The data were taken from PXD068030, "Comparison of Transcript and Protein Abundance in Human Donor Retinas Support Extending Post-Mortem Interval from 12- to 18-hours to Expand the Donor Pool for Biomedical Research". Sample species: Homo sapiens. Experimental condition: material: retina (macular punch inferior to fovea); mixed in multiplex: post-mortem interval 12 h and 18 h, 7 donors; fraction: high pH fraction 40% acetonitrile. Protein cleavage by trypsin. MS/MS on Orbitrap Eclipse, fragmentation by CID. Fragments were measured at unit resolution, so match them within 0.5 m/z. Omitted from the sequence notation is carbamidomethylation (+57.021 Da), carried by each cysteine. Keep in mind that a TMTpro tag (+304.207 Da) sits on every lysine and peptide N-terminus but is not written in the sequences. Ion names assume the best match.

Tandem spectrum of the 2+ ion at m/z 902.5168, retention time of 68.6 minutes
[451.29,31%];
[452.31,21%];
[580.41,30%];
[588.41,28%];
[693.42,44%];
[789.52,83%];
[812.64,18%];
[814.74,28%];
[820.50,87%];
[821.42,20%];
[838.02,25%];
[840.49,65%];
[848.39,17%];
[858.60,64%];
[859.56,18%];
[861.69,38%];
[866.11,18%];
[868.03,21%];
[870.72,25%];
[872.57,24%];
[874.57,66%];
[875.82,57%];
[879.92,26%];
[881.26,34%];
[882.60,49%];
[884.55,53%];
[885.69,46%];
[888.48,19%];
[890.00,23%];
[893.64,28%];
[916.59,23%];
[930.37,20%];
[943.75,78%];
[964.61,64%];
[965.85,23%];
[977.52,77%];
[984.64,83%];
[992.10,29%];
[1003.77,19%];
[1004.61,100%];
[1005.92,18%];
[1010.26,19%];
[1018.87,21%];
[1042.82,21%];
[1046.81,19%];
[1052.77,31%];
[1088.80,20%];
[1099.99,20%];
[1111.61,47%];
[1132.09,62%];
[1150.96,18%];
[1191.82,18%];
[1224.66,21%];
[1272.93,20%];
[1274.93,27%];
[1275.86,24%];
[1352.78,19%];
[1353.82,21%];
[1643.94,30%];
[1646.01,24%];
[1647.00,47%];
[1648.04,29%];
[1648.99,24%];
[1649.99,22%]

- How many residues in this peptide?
  A total of 11 residues.

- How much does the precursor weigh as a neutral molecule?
  With 1.00728 as the proton mass, (m/z − 1.00728) × 2 = 1803.019 Da.

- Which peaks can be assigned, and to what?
  451.29 (y1); 820.50 (y5); 964.61 (y7); 1111.61 (y8); 1224.66 (y9); 1352.78 (y10); 452.31 (b1); 580.41 (b2); 693.42 (b3); 840.49 (b4); 984.64 (b6); 1353.82 (b10); 893.64 (prec-H2O++); 821.42 (y5 iso1)

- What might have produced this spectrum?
  FQLFGSPSGQK
Certainty: almost certain, 99%

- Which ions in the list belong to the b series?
  b1, b2, b3, b4, b6 and b10.

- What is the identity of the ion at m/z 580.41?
  At m/z 580.41 the ion is b2, which denotes the first 2 residues (FQ), charge 1+.